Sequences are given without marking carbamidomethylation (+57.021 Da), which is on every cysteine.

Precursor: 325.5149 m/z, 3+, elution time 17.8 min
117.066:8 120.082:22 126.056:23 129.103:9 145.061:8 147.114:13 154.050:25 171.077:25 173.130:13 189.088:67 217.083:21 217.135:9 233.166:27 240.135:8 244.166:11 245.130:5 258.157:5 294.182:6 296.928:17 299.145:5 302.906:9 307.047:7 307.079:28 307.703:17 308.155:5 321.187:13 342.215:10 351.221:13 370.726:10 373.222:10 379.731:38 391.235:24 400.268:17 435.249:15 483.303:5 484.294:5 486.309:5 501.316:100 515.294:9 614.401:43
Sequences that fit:
#1 SEGSLTRPK, 0.99
Elemental formula: C40H71N13O15
Intensity explained: 59%
Organism: Homo sapiens
Precursor neutral mass: 973.523 Da
Stretches of unproven order: S1-E2
Identified fragments:
117.066 8 internal GS-28
120.082 22 none
126.056 23 none
129.103 9 y1-18
145.061 8 internal GS
147.114 13 y1
154.050 25 none
171.077 25 none
173.130 13 none
189.088 67 a2
217.083 21 b2
217.135 9 none
233.166 27 none
240.135 8 none
244.166 11 y2
245.130 5 none
258.157 5 internal TR
294.182 6 none
296.928 17 none
299.145 5 none
302.906 9 none
307.047 7 none
307.079 28 none
307.703 17 y5^2+
308.155 5 none
321.187 13 none
342.215 10 y6-18^2+
351.221 13 y6^2+
370.726 10 y7-18^2+
373.222 10 none
379.731 38 y7^2+
391.235 24 none
400.268 17 y3
435.249 15 y8-18^2+
483.303 5 y4-18
484.294 5 y4-17
486.309 5 none
501.316 100 y4
515.294 9 none
614.401 43 y5

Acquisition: Origin (species): Homo sapiens. Precursors were fragmented using HCD.